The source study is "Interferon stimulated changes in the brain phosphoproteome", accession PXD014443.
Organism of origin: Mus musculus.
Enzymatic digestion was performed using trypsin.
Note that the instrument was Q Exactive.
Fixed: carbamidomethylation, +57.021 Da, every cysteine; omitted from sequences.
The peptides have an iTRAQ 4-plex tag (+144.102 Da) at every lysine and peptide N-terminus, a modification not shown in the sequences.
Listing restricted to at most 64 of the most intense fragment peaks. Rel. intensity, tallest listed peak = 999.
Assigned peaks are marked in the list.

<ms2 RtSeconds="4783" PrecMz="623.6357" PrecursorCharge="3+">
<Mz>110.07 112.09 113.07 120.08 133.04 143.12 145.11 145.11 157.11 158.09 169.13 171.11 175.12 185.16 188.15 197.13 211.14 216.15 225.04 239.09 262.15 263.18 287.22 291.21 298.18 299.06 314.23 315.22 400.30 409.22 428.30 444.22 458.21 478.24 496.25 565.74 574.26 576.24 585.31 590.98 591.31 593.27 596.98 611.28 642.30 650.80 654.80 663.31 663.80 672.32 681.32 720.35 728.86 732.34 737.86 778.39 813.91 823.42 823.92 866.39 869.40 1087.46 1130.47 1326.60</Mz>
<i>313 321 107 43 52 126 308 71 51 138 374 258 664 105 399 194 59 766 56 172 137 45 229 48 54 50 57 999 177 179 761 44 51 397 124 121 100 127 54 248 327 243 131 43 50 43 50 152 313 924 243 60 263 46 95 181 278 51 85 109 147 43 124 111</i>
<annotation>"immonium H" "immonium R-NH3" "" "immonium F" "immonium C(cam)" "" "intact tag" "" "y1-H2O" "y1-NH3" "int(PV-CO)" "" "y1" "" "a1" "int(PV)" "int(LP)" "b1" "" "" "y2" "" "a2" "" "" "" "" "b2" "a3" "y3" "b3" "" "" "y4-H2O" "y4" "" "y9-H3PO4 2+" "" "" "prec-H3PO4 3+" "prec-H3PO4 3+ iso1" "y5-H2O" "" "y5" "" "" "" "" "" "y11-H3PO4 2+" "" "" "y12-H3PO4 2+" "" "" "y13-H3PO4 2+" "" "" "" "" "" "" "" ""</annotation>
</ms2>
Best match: AVLPVT[Phospho]CHRDSFSR (0.85) / AVLPVTCHRDS[Phospho]FSR (0.10)
PTMs: phosphorylation on T6 | Calculated mass: 1867.8886 Da | Mass error: -1.8 ppm | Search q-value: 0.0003 | Observed mass: 1867.885 Da | Order taken from the database: P4-R9